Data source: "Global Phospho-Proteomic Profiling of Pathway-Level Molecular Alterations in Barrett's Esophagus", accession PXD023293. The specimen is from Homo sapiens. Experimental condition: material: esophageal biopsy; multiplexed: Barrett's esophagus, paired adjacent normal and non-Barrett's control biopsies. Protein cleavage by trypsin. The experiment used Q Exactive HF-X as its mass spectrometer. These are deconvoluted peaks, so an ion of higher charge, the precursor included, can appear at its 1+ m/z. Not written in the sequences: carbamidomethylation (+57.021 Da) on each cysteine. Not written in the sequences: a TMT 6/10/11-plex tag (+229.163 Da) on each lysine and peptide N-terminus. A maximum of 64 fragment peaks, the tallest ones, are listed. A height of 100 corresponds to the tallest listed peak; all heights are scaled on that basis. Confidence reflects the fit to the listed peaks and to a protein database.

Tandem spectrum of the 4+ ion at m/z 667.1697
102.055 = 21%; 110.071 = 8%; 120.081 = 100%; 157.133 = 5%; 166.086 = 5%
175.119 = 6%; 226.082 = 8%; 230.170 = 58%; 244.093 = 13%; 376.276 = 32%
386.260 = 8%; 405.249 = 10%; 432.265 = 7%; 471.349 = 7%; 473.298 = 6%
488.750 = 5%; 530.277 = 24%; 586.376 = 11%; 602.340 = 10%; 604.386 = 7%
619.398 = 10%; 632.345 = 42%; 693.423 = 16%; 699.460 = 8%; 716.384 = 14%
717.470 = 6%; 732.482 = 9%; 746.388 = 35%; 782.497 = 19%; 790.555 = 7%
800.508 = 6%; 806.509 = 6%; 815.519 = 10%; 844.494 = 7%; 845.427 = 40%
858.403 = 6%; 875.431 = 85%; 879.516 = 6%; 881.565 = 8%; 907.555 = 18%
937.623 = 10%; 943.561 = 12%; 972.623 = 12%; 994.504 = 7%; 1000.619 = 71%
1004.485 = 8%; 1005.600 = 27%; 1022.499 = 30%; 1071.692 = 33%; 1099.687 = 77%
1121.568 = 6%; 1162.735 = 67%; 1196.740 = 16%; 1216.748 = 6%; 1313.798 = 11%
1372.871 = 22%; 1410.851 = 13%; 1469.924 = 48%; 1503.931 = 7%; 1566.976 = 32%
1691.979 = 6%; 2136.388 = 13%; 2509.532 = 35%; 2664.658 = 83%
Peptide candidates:
* GQDIKVPPPLPQFGKK [99%]
Mods: only the fixed ones; Calculated mass: 2664.6502 Da; Precursor error: -0.2 ppm; Matched intensity: 48%; Protein match: Creatine kinase S-type, mitochondrial (CKMT2, P17540); Measured neutral mass: 2664.650 Da
Fragment matches: 120.081 -> immonium F, 230.170 -> cleaved tag, 376.276 -> y1, 405.249 -> internal-PPPL, 530.277 -> b3, 586.376 -> internal-DIK, 790.555 -> y3, 937.623 -> y4, 972.623 -> a5, 1000.619 -> b5, 1071.692 -> a6, 1099.687 -> b6, 1162.735 -> y6, 1196.740 -> b7, 1372.871 -> y8, 1469.924 -> y9, 1503.931 -> b10, 1566.976 -> y10, 2136.388 -> y13